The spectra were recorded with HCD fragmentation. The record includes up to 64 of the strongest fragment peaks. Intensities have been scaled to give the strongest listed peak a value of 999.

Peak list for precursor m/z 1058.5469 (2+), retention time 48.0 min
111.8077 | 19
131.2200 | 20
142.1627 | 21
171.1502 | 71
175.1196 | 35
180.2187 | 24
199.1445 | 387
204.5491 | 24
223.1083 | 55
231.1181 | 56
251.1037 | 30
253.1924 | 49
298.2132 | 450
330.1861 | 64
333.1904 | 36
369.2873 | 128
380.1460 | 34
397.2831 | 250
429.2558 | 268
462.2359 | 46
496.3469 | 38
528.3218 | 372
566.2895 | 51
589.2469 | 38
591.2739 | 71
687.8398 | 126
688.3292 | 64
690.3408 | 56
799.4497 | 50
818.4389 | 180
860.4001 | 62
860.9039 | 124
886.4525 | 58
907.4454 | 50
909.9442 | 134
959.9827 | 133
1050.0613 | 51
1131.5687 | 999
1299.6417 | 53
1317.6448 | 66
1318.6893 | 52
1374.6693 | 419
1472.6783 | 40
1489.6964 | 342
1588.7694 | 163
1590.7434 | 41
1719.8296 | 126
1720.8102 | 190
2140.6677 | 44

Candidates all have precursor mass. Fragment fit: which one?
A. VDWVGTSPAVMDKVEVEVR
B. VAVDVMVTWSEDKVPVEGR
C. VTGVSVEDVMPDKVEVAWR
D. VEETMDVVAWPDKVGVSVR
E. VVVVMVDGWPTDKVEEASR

E, namely VVVVMVDGWPTDKVEEASR. Totals of matched b and y ions: 1 for A, 1 for B, 2 for C, 1 for D and 21 for E.

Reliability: 99%
Peak annotations: 1131.5687 y10 | 298.2132 b3 | 1374.6693 y12 | 199.1445 b2 | 528.3218 b5 | 1489.6964 y13 | 429.2558 internal VVVM | 397.2831 b4 | 818.4389 y7 | 1588.7694 y14 | 909.9442 y16++ | 369.2873 a4 | 1719.8296 y15 | 687.8398 y12++ | 860.9039 y15++ isotope | 591.2739 y5 | 171.1502 a2 | 1317.6448 y11 | 330.1861 internal VVM | 860.4001 y15++ | 231.1181 internal VM | 690.3408 y6 | 1299.6417 y11-H2O | 566.2895 y10++ | 799.4497 b8 | 462.2359 y4 | 1472.6783 y13-NH3 | 333.1904 y3 | 175.1196 y1